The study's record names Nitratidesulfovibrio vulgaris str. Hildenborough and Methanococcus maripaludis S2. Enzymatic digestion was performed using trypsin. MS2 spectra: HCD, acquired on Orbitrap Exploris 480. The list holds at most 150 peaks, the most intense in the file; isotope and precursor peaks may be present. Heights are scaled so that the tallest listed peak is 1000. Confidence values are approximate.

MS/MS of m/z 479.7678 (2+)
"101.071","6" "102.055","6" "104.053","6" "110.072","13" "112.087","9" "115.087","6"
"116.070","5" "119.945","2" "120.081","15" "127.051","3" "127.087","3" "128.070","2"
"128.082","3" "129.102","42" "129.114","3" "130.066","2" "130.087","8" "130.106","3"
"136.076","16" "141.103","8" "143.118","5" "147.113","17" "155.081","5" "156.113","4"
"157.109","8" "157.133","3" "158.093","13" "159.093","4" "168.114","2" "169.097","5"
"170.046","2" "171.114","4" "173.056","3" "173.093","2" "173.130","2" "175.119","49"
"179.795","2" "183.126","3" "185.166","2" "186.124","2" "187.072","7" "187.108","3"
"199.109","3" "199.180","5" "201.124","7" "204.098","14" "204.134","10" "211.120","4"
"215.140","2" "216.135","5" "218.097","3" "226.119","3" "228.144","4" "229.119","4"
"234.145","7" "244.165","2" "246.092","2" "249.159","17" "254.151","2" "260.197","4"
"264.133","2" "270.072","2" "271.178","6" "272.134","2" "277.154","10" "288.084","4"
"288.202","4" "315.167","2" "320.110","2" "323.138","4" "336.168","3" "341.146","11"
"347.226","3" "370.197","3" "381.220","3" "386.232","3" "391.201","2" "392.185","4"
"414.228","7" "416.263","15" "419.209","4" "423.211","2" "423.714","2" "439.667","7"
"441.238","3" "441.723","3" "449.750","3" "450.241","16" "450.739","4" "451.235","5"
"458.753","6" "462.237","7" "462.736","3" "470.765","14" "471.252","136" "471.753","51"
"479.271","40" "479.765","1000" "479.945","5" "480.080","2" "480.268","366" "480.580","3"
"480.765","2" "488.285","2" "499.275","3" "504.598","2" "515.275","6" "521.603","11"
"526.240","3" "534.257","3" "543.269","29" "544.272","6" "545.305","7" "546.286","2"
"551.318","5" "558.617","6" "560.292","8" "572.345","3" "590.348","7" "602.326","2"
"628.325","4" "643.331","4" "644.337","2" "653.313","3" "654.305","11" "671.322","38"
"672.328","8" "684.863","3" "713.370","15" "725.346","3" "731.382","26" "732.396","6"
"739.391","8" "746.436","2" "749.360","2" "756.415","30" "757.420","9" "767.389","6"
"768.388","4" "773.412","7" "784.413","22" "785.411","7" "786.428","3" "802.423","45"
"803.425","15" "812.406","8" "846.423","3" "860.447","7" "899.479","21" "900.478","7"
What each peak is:
479.765: p²⁺
480.268: p²⁺ isotope
471.252: p-NH3²⁺
471.753: p-NH3²⁺ isotope
175.119: y1
802.423: y6
671.322: b5
756.415: a6
543.269: b4
731.382: y5
784.413: b6
416.263: y3
713.370: y5-H2O
803.425: y6 isotope
470.765: p-H2O²⁺
158.093: y1-NH3
654.305: b5-NH3
757.420: a6 isotope
112.087: imm R-NH3
157.109: y1-H2O
672.328: b5 isotope
545.305: y4
785.411: b6 isotope
414.228: b3
544.272: b4 isotope
271.178: y2-NH3
767.389: b6-NH3
102.055: imm E
515.275: a4
101.071: imm Q
288.202: y2
228.144: b2
643.331: a5
159.093: imm W
768.388: b6-NH3 isotope
211.120: b2-NH3
336.168: b5²⁺
526.240: b4-NH3
653.313: b5-H2O
129.114: a1
386.232: a3
644.337: a5 isotope
272.134: b4²⁺
Best hit: RAWEQIR, probability 99%
Theoretical neutral mass: 957.5144 Da; Share of listed intensity explained: 77%; Bond coverage: 6 of 6; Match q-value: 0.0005; Protein: Transketoloase, C terminal half (MMP1113, Q6LY78); Residues: 86-92; Organism: Methanococcus maripaludis; Termini: one end was not made by the enzyme